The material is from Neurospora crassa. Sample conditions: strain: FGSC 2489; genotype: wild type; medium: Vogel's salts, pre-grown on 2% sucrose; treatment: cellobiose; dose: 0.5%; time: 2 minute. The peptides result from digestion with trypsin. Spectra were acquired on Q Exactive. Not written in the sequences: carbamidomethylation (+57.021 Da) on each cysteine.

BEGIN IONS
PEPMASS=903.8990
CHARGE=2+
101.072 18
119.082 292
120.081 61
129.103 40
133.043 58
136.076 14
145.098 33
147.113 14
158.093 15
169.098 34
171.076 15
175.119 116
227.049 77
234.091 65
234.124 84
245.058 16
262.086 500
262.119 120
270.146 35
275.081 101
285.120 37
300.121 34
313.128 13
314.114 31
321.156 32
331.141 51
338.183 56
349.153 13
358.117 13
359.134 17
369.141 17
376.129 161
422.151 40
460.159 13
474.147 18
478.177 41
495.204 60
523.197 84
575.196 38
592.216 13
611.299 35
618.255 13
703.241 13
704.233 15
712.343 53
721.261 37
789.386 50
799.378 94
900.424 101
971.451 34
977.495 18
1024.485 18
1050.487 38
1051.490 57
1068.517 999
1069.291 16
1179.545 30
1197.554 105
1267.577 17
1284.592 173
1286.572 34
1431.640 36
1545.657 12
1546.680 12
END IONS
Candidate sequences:
* TCNFSEPATSTCIYR 90%
Calculated monoisotopic mass: 1805.7713 Da
Mass error: +6.7 ppm
Share of listed intensity explained: 76%
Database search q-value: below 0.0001
Protein: DNA-directed RNA polymerase subunit (NCU08553, Q7SBJ7)
Location: 50-64
Species: Neurospora crassa
Observed mass: 1805.783 Da
Assigned peaks:
  175.119 y1
  338.183 y2
  611.299 y4
  712.343 y5
  799.378 y6
  900.424 y7
  1068.517 y9
  1197.554 y10
  1284.592 y11
  262.086 b2
  376.129 b3
  523.197 b4
  158.093 y1-NH3
  321.156 y2-NH3
  1051.490 y9-NH3
  1179.545 y10-H2O
  358.117 b3-H2O
  592.216 b5-H2O
  721.261 b6-H2O
  234.091 a2
  495.204 a4
  169.098 int. PA
  234.124 int. NF-CO
  262.119 int. NF
  270.146 int. PAT
  275.081 int. CN
  331.141 int. NFS-H2O
  349.153 int. NFS
  422.151 int. CNF
  618.255 int. PATSTC
  120.081 F immonium
  133.043 C(cam) immonium
  136.076 Y immonium